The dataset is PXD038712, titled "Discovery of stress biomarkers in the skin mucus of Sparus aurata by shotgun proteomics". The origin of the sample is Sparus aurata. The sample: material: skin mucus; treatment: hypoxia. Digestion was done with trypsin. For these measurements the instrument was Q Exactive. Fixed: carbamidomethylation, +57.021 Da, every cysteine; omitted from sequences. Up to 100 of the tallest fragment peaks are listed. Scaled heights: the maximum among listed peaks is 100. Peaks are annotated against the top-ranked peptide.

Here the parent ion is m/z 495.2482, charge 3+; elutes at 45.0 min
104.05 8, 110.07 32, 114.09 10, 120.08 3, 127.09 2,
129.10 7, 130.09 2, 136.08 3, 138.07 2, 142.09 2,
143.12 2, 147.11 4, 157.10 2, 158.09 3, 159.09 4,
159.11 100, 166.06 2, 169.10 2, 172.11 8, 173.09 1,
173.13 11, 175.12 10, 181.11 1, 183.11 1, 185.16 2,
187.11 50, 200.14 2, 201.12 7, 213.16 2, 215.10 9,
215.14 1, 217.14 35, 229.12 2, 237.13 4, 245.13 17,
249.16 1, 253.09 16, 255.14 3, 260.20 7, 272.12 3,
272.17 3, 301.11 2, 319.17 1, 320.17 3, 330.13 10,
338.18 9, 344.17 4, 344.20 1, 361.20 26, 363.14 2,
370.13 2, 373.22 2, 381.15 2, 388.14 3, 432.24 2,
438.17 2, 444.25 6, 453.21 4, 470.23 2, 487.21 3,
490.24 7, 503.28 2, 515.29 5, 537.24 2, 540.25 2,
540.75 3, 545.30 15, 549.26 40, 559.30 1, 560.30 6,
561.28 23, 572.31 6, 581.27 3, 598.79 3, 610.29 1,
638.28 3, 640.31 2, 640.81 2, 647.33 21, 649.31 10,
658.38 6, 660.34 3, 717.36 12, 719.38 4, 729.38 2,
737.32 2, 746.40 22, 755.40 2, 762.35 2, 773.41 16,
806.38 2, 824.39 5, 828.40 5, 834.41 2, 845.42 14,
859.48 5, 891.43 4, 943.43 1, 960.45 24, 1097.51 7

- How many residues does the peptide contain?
  It contains 13 residues.

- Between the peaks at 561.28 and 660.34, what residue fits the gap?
  With a residue mass of 99.07, valine (V) matches the gap of 99.06.

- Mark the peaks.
  110.07 -> imm(H), 129.10 -> GV-CO internal, 157.10 -> GV internal, 158.09 -> y1-NH3, 159.09 -> imm(W), 159.11 -> a2, 169.10 -> b2-H2O, 173.13 -> VT-CO internal, 175.12 -> y1, 183.11 -> VT-H2O internal, 187.11 -> b2, 201.12 -> VT internal, 237.13 -> VH internal, 253.09 -> HD internal, 301.11 -> DQG internal, 320.17 -> TVH-H2O internal, 338.18 -> TVH internal, 344.17 -> y2-NH3, 361.20 -> y2, 381.15 -> HDQ internal, 438.17 -> HDQG internal, 453.21 -> TVHD internal, 490.24 -> y3, 540.25 -> y9-H2O(2+), 540.75 -> y9-NH3(2+), 549.26 -> y9(2+), 561.28 -> y4, 598.79 -> y10(2+), 640.31 -> y11-H2O(2+), 640.81 -> y11-NH3(2+), 649.31 -> y11(2+), 660.34 -> y5, 717.36 -> y6, 806.38 -> b8-H2O, 824.39 -> b8, 828.40 -> y7-NH3, 845.42 -> y7, 943.43 -> y8-NH3, 960.45 -> y8, 1097.51 -> y9

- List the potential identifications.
  SVTVHDQGVAEWR [confident, 99%]

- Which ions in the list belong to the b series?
  b2 and b8.

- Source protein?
  E1 ubiquitin-activating enzyme (uba1, A0A671UQN0), residues 131 to 143.

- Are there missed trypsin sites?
  None.